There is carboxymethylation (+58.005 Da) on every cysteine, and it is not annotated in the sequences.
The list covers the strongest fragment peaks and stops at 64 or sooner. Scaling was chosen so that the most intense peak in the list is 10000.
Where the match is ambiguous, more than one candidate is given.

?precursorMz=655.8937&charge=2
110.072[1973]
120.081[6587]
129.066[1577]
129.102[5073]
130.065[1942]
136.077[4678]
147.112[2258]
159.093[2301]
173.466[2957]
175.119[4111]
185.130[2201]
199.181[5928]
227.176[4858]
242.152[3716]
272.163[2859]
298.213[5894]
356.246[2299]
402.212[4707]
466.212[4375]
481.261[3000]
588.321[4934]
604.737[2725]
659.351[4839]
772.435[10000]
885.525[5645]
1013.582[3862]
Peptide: ALIQILAAAAAER (prob. 99%)
Elemental formula: C58H103N17O17
Cleavages seen: 7 of 12
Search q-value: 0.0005
Order not shown by the fragments: A1-L2, A8-E12
Matched peaks:
110.072[1973] (unknown)
120.081[6587] (unknown)
129.066[1577] (unknown)
129.102[5073] (unknown)
130.065[1942] (unknown)
136.077[4678] (unknown)
147.112[2258] (unknown)
159.093[2301] (unknown)
173.466[2957] (unknown)
175.119[4111] (y1)
185.130[2201] (b2)
199.181[5928] (unknown)
227.176[4858] (unknown)
242.152[3716] (unknown)
272.163[2859] (unknown)
298.213[5894] (b3)
356.246[2299] (unknown)
402.212[4707] (unknown)
466.212[4375] (unknown)
481.261[3000] (unknown)
588.321[4934] (y6)
604.737[2725] (unknown)
659.351[4839] (y7)
772.435[10000] (y8)
885.525[5645] (y9)
1013.582[3862] (y10)

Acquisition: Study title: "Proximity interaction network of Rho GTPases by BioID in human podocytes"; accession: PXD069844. Taxonomy: Homo sapiens. The sample: material: immortalized podocytes, streptavidin pulldown; treatment: BioID bait Cdc42; genotype: wild type. enzyme=trypsin. MS used: Orbitrap Fusion.